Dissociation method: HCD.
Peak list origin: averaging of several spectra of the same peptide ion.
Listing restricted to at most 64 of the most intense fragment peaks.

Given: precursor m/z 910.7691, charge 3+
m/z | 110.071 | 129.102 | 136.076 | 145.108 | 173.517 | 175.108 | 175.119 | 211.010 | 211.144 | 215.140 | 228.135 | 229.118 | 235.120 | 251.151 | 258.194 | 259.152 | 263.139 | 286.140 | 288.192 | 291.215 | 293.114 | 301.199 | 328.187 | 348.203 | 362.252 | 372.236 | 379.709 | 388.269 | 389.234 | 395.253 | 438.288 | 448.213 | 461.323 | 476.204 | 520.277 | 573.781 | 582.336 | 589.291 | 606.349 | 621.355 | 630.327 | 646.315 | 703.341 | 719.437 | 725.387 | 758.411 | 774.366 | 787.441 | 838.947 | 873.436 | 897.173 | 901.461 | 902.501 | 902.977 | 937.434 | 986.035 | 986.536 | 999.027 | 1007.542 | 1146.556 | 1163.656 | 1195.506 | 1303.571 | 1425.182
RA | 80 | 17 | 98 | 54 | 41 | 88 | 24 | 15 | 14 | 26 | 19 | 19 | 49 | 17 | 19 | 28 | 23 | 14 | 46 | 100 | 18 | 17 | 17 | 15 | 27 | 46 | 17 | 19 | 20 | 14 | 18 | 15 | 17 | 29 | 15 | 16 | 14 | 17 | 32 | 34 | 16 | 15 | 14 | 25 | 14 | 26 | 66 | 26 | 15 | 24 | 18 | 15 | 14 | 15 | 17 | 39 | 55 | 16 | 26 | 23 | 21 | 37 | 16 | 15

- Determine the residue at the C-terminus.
  K = lysine.

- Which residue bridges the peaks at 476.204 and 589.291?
  Taking the difference yields 113.087, in agreement with leucine or isoleucine (L/I), residue mass 113.084.

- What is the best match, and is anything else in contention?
  [+144.1021]-GNC[+57.0215]LGQYEELYIC[+57.0215]IDHC[+57.0215]VAK[+144.1021], probability 0.99

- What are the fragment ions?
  {"immonium H": 110.071, "immonium Y": 136.076, "cleaved tag": 145.108, "internal-ID": 229.118, "y1": 291.215, "internal-YE": 293.114, "y2": 362.252, "y5^2": 379.709, "a3": 448.213, "y3": 461.323, "b3": 476.204, "y8^2": 573.781, "b4": 589.291, "y4": 621.355, "y9^2": 630.327, "b5": 646.315, "y10-NH3^2": 703.341, "y5": 758.411, "b6": 774.366, "y6": 873.436, "b7": 937.434, "y7": 986.536, "y8": 1146.556, "b9": 1195.506}

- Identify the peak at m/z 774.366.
  The ion b6 accounts for m/z 774.366: the first 6 residues (GNCLGQ), charge 1+.

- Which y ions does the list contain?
  y1, y2, y3, y4, y5, y6, y7, y8 and y9.

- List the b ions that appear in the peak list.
  b3, b4, b5, b6, b7 and b9.